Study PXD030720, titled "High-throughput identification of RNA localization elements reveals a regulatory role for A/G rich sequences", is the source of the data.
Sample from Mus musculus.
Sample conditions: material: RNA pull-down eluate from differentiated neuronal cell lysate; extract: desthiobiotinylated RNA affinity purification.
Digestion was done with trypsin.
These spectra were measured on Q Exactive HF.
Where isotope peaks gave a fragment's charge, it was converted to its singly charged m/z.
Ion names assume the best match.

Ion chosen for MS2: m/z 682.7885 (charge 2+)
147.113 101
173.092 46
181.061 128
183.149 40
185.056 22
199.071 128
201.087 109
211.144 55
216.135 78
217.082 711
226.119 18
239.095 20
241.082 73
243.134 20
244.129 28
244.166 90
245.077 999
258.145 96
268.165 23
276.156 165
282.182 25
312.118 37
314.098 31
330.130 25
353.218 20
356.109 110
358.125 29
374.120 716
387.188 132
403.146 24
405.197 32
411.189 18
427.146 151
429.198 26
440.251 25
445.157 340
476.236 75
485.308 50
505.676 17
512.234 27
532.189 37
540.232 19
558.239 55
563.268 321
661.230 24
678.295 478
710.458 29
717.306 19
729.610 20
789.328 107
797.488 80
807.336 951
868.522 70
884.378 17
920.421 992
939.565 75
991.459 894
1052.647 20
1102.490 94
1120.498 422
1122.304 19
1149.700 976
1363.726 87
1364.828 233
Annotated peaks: 147.113: y1, 173.092: int(EA-CO), 201.087: int(EA), 217.082: a2, 243.134: int(LE), 245.077: b2, 258.145: y2-H2O, 276.156: y2, 312.118: int(EEA-H2O), 330.130: int(EEA), 356.109: b3-H2O, 374.120: b3, 387.188: y3-H2O, 403.146: int(EDSA), 405.197: y3, 427.146: b4-H2O, 429.198: int(ALED), 445.157: b4, 476.236: y4, 540.232: b5-H2O, 558.239: b5, 563.268: y5, 678.295: y6, 789.328: y7-H2O, 807.336: y7, 920.421: y8, 991.459: y9, 1102.490: y10-H2O, 1120.498: y10
Assignment: DEEALEDSAEEK, probability 99%
Modifications: none
Chemical formula: C54H85N13O28
Theoretical neutral mass: 1363.5627 Da
Mass error: -0.2 ppm
Taxon: Mus musculus
Measured neutral mass: 1363.562 Da
Residues the ladder does not order: D1-E2